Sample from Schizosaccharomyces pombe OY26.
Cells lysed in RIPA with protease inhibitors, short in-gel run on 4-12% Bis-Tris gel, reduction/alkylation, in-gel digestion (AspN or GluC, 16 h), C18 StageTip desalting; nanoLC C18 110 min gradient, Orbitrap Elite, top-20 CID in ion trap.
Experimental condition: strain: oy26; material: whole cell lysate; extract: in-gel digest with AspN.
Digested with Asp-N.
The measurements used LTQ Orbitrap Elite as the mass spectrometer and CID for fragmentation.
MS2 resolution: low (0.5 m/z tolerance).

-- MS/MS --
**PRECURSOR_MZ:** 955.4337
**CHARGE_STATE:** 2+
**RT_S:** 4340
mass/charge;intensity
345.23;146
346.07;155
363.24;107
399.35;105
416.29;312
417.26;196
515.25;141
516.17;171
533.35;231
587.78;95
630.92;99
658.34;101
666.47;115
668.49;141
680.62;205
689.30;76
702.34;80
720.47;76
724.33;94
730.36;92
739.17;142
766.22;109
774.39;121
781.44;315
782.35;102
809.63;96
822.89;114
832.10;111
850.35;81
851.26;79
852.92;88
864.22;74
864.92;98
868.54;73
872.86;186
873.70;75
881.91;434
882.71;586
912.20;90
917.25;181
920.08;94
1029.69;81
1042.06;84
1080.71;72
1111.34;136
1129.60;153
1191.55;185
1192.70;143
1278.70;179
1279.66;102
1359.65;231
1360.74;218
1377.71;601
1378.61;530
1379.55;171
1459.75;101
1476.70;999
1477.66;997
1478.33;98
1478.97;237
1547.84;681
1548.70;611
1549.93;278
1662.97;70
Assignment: SGETVHGISC[Carbamidomethyl]YSVVANTE
Confidence in the match: 99%
Other contenders: -
Chemical formula: C79H124N22O31S
Intensity explained: 65%
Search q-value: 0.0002
Source protein: ATP-dependent 6-phosphofructokinase (pfk1, O42938)
Residues: 2-19
Measured neutral mass: 1908.853 Da
Order taken from the database: G2-G7, N16-T17
Peak identities: 345.23 is y(3)-H2O, 363.24 is y(3), 416.29 is y(4)-H2O, 533.35 is y(5), 668.49 is b(7), 689.30 is b(13)^2+, 702.34 is y(7)-NH3, 739.17 is b(14)^2+, 781.44 is b(8), 782.35 is b(8) isotope, 868.54 is b(9), 881.91 is b(17)^2+, 882.71 is y(8), 912.20 is y(17)^2+, 1129.60 is y(10), 1191.55 is b(11), 1192.70 is b(11) isotope, 1278.70 is b(12), 1279.66 is b(12) isotope, 1359.65 is b(13)-H2O, 1360.74 is b(13)-H2O isotope, 1377.71 is b(13), 1378.61 is b(13) isotope, 1476.70 is b(14), 1477.66 is b(14) isotope, 1547.84 is b(15), 1548.70 is b(15) isotope